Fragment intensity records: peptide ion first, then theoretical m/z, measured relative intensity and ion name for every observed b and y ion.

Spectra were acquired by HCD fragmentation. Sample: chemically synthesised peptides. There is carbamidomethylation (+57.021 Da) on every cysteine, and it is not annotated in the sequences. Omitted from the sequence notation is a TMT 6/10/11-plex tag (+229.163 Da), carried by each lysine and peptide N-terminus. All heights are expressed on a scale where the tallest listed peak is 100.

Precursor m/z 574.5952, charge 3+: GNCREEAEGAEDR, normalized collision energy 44
175.119	100	y1
290.146	37	y2
359.187	10	b4²⁺
401.235	14	b2
488.229	13	b6²⁺
490.226	10	y4
547.247	32	y5
561.265	15	b3
588.269	20	b8²⁺
616.780	24	b9²⁺
652.299	10	b10²⁺
676.290	20	y6
747.327	23	y7
774.333	17	b12²⁺
876.369	11	y8

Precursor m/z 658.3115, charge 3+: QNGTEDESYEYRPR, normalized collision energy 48
175.119	78	y1
214.640	3	y3²⁺
272.172	100	y2
296.172	50	y4²⁺
358.229	97	b1
360.693	3	y5²⁺
428.273	6	y3
442.225	8	y6²⁺
472.272	53	b2
485.741	17	y7²⁺
529.293	50	b3
550.262	14	y8²⁺
591.336	14	y4
607.775	3	y9²⁺
630.341	38	b4
720.379	6	y5
751.331	2	y12²⁺
759.383	20	b5
874.410	42	b6
883.442	5	y6
970.474	4	y7
1003.453	6	b7
1090.485	3	b8

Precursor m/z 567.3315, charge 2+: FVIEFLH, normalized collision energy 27
156.077	100	y1
269.161	14	y2
377.239	2	b1
416.229	5	y3
476.307	4	b2
545.272	2	y4
589.391	6	b3
718.434	25	b4
865.502	46	b5
978.586	59	b6

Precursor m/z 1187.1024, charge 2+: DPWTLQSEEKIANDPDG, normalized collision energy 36
288.119	10	y3
345.197	100	b1
403.146	3	y4
442.250	6	b2
628.329	12	b3
729.377	16	b4
836.951	29	b10²⁺
842.461	11	b5
893.493	16	b11²⁺
929.012	11	b12²⁺
970.520	13	b6
986.033	14	b13²⁺
1043.547	70	b14²⁺
1057.552	6	b7
1058.568	7	y8
1149.586	10	b16²⁺
1186.594	7	b8
1187.611	91	y9
1315.637	6	b9
1316.653	5	y10
1403.685	5	y11
1531.744	3	y12
1644.828	2	y13